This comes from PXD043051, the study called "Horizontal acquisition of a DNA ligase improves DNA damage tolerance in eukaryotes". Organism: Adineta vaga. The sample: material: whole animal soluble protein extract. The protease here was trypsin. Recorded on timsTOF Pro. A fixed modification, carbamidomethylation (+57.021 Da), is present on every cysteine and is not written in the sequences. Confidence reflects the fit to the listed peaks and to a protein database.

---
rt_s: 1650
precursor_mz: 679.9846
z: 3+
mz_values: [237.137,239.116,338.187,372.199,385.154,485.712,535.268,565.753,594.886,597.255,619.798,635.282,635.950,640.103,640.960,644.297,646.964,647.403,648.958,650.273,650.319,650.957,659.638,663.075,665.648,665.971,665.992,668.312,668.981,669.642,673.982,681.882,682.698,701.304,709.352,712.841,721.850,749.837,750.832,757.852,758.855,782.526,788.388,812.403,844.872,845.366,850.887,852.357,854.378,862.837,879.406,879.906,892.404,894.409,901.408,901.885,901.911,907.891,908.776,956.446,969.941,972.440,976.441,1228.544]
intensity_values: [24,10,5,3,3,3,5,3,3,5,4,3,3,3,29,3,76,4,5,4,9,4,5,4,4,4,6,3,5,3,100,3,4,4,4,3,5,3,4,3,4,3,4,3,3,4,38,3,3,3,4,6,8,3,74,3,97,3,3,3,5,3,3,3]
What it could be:
* VHTGERPYQCTICNFR	firm, 99%
Calculated mass: 2036.9309 Da; Explained intensity: 69%; Bonds covered: 8 of 15; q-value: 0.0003; Neutral mass: 2036.932 Da
Identified fragments: b2 = 237.137; int HT = 239.116; b3 = 338.187; y7^2 = 485.712; y15^3 = 646.964; prec-H2O^3 = 673.982; y5 = 709.352; b12-H2O^2 = 712.841; b12^2 = 721.850; y11^2 = 757.852; y13^2 = 850.887; y14-H2O^2 = 892.404; y14^2 = 901.408; y14^2 iso1 = 901.911; y15^2 = 969.941; b10 = 1228.544